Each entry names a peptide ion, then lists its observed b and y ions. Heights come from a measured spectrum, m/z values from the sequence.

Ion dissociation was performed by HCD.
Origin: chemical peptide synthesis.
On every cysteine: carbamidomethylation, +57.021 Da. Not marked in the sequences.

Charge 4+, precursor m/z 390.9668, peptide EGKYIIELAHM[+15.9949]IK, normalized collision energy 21
147.113  11 [y1]
260.197  3 [y2]
272.649  7 [y4^2]
308.168  12 [y5^2]
324.185  19 [y8^3]
364.710  32 [y6^2]
385.545  2 [b10^3]
407.232  7 [y3]
429.231  81 [y7^2]
477.939  5 [y12^3]
485.773  100 [y8^2]
542.315  5 [y9^2]
544.291  14 [y4]
591.314  8 [b5]
615.328  18 [y5]
623.847  3 [y10^2]
728.412  18 [y6]
857.455  4 [y7]

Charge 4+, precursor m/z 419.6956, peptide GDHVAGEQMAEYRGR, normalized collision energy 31
130.085  12 [y3^3]
175.119  11 [y1]
276.156  36 [y4^2]
310.115  39 [b3]
340.677  16 [y5^2]
376.196  92 [y6^2]
409.183  20 [b4]
441.716  100 [y7^2]
480.220  24 [b5]
505.745  42 [y8^2]
537.242  29 [b6]
666.284  18 [b7]

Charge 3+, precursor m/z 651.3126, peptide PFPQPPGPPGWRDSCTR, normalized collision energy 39
175.119  39 [y1]
245.128  17 [b2]
276.167  3 [y2]
523.229  27 [y4]
567.759  9 [y9^2]
616.285  15 [y10^2]
638.256  4 [y5]
644.796  15 [y11^2]
693.323  65 [y12^2]
741.849  100 [y13^2]
805.878  3 [y14^2]
854.405  24 [y15^2]
1231.564  3 [y10]

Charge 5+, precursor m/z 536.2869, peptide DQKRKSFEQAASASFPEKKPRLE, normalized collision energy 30
148.060  12 [y1]
244.093  2 [b2]
332.866  2 [y8^3]
381.889  1 [y9^3]
383.200  6 [b9^3]
385.748  7 [y6^2]
406.879  11 [b10^3]
410.900  1 [y10^3]
430.558  3 [b11^3]
434.579  2 [y11^3]
445.746  1 [b7^2]
450.269  3 [y7^2]
459.569  3 [b12^3]
463.589  5 [y12^3]
487.268  3 [y13^3]
498.795  56 [y8^2]
510.267  9 [b8^2]
514.298  13 [y4]
528.289  1 [b4]
572.330  17 [y9^2]
574.296  21 [b9^2]
609.815  66 [b10^2]
615.846  42 [y10^2]
642.393  6 [y5]
645.333  21 [b11^2]
651.364  31 [y11^2]
688.849  9 [b12^2]
694.880  100 [y12^2]
724.368  3 [b13^2]
730.399  23 [y13^2]
765.917  6 [y14^2]
767.884  3 [b14^2]
770.488  5 [y6]
899.531  2 [y7]
996.584  11 [y8]